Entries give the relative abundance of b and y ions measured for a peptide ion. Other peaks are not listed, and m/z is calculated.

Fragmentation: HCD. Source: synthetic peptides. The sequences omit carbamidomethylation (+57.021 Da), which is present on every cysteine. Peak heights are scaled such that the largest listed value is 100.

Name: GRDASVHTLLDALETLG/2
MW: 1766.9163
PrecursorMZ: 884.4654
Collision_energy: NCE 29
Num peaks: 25
189.123 4 y_2
214.130 3 b_2
290.171 3 y_3
329.157 5 b_3
412.704 11 b_8(2+)
419.214 2 y_4
469.246 15 b_9(2+)
487.226 2 b_5
525.788 12 b_10(2+)
583.302 60 b_11(2+)
586.294 13 b_6
618.820 100 b_12(2+)
675.362 46 b_13(2+)
723.353 18 b_7
739.884 82 b_14(2+)
790.407 67 b_15(2+)
824.401 9 b_8
846.949 22 b_16(2+)
937.485 12 b_9
1050.569 14 b_10
1165.596 11 b_11
1182.636 4 y_11
1236.633 10 b_12
1349.717 9 b_13
1478.760 9 b_14

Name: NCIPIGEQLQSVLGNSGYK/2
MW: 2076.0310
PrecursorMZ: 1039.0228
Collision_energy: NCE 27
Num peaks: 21
147.113 6 y_1
275.081 97 b_2
388.165 71 b_3
454.230 8 y_4
485.218 6 b_4
568.273 4 y_5
598.302 5 b_5
625.294 24 y_6
738.378 19 y_7
837.446 10 y_8
845.444 90 y_16(2+)
901.986 21 y_17(2+)
912.424 4 b_8
924.479 22 y_9
1052.537 11 y_10
1153.567 3 b_10
1165.621 11 y_11
1293.680 9 y_12
1422.722 5 y_13
1479.744 25 y_14
1689.881 100 y_16

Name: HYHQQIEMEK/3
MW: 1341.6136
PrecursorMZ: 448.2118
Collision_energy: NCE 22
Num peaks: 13
147.113 58 y_1
283.627 36 b_4(2+)
347.656 100 b_5(2+)
404.198 43 b_6(2+)
438.188 60 b_3
453.223 31 y_7(2+)
468.720 57 b_7(2+)
534.240 37 b_8(2+)
536.238 41 y_4
598.761 31 b_9(2+)
603.285 42 y_9(2+)
649.323 53 y_5
777.381 17 y_6

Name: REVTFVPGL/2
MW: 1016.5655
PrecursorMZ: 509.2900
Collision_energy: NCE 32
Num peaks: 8
132.102 2 y_1
189.123 4 y_2
286.176 100 y_3
385.245 1 y_4
486.267 3 b_4
633.336 46 b_5
732.404 80 b_6
886.478 5 b_8